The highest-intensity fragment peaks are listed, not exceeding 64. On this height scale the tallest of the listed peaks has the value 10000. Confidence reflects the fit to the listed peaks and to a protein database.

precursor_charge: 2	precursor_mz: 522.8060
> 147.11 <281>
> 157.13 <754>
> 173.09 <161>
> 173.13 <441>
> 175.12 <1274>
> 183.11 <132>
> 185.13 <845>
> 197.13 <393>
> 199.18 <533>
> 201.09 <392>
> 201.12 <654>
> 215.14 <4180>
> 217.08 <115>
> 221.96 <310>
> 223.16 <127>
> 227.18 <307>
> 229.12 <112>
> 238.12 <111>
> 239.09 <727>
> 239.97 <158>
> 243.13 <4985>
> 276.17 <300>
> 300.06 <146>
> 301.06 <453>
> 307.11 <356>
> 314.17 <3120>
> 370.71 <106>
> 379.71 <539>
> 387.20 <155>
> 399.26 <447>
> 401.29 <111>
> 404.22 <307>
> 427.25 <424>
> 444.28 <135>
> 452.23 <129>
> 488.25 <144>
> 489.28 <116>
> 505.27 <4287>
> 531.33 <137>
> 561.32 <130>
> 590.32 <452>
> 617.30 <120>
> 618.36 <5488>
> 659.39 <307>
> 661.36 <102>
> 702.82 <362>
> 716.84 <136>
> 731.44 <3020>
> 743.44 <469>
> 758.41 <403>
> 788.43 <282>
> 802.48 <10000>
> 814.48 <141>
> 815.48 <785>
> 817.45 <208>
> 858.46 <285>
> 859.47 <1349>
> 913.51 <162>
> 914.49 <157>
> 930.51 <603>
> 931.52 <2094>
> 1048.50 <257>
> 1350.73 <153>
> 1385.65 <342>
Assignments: 175.12 -> y1 +R | 276.17 -> y2 +T | 404.22 -> y3 +Q | 505.27 -> y4 +T | 618.36 -> y5 +I | 731.44 -> y6 +L | 802.48 -> y7 +A | 931.52 -> y8 +E | 243.13 -> b2 +LE | 314.17 -> b3 +A | 427.25 -> b4 +L | 387.20 -> y3-NH3 | 488.25 -> y4-NH3 | 913.51 -> y8-H2O | 914.49 -> y8-NH3 | 215.14 -> a2 | 399.26 -> a4 | 157.13 -> int AL-CO | 173.09 -> int EA-CO | 185.13 -> int AL | 199.18 -> int LI-CO | 201.09 -> int EA | 227.18 -> int LI
Proposed peptide: LEALITQTR, probability 99%
Chemical formula: C45H81N13O15 | Error: -0.1 ppm | Cleavages seen: 8 of 8 | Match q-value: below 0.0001 | Protein match: Signal recognition particle subunit SRP68 (Srp68, Q8BMA6) | Observed mass: 1043.597 Da | Order not shown by the fragments: none

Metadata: The sample was prepared from Mus musculus. Sample conditions: material: RNA pull-down eluate from differentiated neuronal cell lysate; extract: desthiobiotinylated RNA affinity purification. Protein cleavage by trypsin. Mass spectrometer: Q Exactive HF. The peak lists were processed by MaxQuant, which moves fragments of known charge to their 1+ m/z.